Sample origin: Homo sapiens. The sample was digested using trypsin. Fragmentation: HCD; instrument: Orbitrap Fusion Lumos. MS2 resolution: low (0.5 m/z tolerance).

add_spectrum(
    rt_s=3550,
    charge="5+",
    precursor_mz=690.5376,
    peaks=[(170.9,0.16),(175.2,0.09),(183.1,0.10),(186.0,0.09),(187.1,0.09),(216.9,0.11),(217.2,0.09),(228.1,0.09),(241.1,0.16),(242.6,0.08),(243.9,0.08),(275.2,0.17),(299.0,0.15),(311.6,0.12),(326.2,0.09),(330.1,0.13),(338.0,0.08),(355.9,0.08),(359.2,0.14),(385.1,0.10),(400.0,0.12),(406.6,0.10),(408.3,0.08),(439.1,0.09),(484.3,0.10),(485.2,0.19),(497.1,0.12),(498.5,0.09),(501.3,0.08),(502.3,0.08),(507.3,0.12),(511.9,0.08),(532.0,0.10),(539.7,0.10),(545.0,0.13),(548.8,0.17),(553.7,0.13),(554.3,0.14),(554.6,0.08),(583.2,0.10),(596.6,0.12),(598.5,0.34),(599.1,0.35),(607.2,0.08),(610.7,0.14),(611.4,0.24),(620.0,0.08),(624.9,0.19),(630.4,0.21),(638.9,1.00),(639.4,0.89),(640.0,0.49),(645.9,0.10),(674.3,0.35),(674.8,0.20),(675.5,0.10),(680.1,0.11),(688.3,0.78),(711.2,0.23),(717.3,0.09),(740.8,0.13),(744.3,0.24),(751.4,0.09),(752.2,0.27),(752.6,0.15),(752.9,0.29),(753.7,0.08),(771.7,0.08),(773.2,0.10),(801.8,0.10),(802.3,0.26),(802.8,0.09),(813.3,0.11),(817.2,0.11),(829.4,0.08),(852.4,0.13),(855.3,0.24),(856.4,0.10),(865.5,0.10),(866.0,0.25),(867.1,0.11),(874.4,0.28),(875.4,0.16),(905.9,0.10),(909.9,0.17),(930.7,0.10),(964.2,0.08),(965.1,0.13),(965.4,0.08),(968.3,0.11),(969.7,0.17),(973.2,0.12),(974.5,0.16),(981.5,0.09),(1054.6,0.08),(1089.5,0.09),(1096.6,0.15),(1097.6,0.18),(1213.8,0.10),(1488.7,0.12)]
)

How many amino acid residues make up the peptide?
29 residues long.

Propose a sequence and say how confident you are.
RSDYDREALLGVQEDVDEYVKLGHEEQQK - confident

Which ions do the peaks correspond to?
y2 (275.2), b3 (359.2), y10^2+ (598.5), b11^2+ (638.9), b12^2+ (688.3), b13^2+ (752.6), b14^2+ (817.2), y7 (855.3), y7 isotope (856.4), b15^2+ (874.4), y8 (968.3), b17^2+ (981.5), b9-17 (1089.5), y9 (1096.6)

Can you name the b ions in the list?
b3, b11, b12, b13, b14, b15 and b17.